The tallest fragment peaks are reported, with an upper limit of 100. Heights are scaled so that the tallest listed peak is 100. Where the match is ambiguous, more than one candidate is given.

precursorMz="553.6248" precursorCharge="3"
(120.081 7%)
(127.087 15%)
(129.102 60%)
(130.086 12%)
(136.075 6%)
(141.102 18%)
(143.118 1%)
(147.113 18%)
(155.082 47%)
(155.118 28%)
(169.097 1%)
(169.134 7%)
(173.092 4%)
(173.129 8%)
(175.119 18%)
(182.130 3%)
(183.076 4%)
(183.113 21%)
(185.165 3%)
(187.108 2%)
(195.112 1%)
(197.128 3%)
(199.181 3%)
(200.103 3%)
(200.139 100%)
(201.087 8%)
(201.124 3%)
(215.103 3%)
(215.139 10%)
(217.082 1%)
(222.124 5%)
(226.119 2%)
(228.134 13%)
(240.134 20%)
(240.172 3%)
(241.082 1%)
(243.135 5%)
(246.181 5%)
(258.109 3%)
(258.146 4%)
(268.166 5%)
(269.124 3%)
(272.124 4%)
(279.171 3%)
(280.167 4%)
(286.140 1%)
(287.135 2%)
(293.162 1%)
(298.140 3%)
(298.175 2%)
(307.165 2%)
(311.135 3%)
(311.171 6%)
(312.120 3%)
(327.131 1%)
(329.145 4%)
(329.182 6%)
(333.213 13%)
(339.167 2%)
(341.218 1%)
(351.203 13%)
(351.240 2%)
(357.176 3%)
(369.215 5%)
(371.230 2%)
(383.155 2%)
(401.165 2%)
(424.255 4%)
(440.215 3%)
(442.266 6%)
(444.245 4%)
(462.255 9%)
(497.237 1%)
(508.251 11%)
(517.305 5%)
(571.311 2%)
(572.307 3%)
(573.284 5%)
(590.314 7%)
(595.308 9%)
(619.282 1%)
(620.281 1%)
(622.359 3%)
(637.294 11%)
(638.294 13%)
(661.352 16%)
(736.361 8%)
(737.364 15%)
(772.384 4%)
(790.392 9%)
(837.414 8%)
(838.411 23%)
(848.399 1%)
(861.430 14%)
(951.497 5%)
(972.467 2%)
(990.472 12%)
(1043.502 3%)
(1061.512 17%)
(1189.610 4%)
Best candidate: NIIEKAEAEAQESVK
Est. probability: 99%
Modified residues: none
Precursor mass error: +0.2 ppm
Share of listed intensity explained: 45%
Backbone bonds with an ion: 13 of 14
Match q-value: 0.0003
From protein: V-type ATP synthase subunit E (atpE, Q73MX5)
Residues: 37-51
Species: Treponema denticola
Observed mass: 1657.853 Da
Order not fixed by the main ion series: N1-I2
Peaks accounted for:
ion	m/z
y1 +K	147.113
y2 +V	246.181
y3 +S	333.213
y4 +E	462.255
y5 +Q	590.314
y6 +A	661.352
y7 +E	790.392
y8 +A	861.430
y9 +E	990.472
y10 +A	1061.512
y11 +K	1189.610
y11^2	595.308
b2 +NI	228.134
b3 +I	341.218
y1-H2O	129.102
y1-NH3	130.086
y4-H2O	444.245
y5-H2O	572.307
y5-NH3	573.284
y7-H2O	772.384
y9-H2O	972.467
y10-H2O	1043.502
a2	200.139
internal-AEA	272.124
internal-EAQ-H2O	311.135
internal-EKA-H2O	311.171
internal-EAQ	329.145
internal-EKA	329.182
internal-IEK	371.230
internal-AEAE	401.165
internal-IEKA	442.266

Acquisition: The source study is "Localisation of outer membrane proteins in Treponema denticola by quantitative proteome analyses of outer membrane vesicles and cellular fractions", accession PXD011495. Sampled organism(s): Treponema denticola ATCC 35405. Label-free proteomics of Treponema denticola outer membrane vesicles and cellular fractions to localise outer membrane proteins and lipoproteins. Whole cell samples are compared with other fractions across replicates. Recorded for this sample: strain: ATCC 35405. Digested with trypsin. Spectrometer: Q Exactive.